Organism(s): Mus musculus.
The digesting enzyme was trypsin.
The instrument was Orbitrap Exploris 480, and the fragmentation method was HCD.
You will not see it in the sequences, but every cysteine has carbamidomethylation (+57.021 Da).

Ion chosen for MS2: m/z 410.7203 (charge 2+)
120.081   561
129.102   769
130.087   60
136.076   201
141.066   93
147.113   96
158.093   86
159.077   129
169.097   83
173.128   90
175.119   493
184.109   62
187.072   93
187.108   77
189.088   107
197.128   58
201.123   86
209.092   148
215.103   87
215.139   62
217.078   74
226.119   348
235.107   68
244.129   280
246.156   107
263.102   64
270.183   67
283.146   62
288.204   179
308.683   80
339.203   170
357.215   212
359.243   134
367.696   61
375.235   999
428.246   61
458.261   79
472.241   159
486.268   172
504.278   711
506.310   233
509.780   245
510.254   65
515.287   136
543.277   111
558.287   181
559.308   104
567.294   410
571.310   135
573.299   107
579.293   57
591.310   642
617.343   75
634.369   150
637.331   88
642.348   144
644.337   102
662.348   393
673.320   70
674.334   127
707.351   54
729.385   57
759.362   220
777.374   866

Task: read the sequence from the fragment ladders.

Charge 2+ and m/z 410.7203 put the neutral mass of the precursor at 819.426 Da.

y series, read from the C-terminus, beginning at water plus a proton (19.018):
y1 175.119: +156.101 = R
y2 246.156: +71.037 = A
y3 359.243: +113.087 = L/I
y4 506.310: +147.067 = F
y5 634.369: +128.059 = Q
How far from the last y ion to MH+? 186.06 = possibly W, or A + D, or E + G (order not shown)

Reading, N- to C-terminus: <186.06>QFLAR (unresolved stretches are given as masses). Each L may be isoleucine.

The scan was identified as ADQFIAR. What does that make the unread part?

Gap 186.06 -> AD (186.064)
Whole peptide: calculated 819.424 Da, measured 819.426.

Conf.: secure
Labelled peaks: 120.081 = Imm-F, 158.093 = y1-17, 159.077 = a2, 175.119 = y1, 187.072 = b2, 246.156 = y2, 359.243 = y3, 506.310 = y4, 617.343 = y5-17, 634.369 = y5
Likely interfering peptide: VDKLDASESLR/3 at m/z 411.56, with 215.103 = b2, 288.204 = y2, 375.235 = y3, 504.278 = y4, 571.310 = b5, 591.310 = y5, 642.348 = b6, 662.348 = y6, 777.374 = y7